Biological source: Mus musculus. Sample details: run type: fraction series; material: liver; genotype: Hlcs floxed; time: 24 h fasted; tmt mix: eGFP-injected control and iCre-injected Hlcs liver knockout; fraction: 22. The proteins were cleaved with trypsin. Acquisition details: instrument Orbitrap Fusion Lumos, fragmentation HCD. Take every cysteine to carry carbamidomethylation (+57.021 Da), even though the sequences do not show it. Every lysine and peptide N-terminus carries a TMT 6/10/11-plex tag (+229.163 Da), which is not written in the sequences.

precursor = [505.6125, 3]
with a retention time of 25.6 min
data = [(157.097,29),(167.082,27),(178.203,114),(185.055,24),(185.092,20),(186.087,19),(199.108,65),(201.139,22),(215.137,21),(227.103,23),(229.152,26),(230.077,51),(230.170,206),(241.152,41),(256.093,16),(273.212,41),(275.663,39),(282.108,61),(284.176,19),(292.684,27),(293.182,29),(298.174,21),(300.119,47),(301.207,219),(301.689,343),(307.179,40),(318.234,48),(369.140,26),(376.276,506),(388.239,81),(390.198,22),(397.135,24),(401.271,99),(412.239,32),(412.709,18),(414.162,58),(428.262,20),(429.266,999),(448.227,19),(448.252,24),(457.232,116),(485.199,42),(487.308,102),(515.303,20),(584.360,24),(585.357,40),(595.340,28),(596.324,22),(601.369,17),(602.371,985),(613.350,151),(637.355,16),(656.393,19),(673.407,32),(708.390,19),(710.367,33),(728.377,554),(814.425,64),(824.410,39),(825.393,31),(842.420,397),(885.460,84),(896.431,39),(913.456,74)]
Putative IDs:
1. AQPSDNAPEK | secure
Mods: only the fixed ones | Calculated monoisotopic mass: 1513.8142 Da | Bond coverage: 7 of 9 | From protein: Myc box-dependent-interacting protein 1 (Bin1, O08539) | Residues: 283-292 | Protein's organism: Mus musculus | Measured neutral mass: 1513.816 Da | Order not shown by the fragments: P3-S4, P8-E9
Fragment assignments:
157.097: internal PS-CO
167.082: internal PS-H2O
185.092: internal PS
186.087: internal NA
199.108: internal PE-CO
227.103: internal PE
230.077: internal DN
230.170: tag ion
273.212: a1
282.108: internal PSD-H2O
292.684: y3-H2O++
300.119: internal PSD
301.207: b1
301.689: y3++
376.276: y1
401.271: a2
412.239: b2-NH3
414.162: internal PSDN
429.266: b2
485.199: internal PSDNA
487.308: y2-H2O
584.360: y3-H2O
585.357: a4
595.340: b4-H2O
596.324: b4-NH3
602.371: y3
613.350: b4
673.407: y4
710.367: b5-H2O
728.377: b5
814.425: a6
824.410: b6-H2O
825.393: b6-NH3
842.420: b6
885.460: a7
896.431: b7-NH3
913.456: b7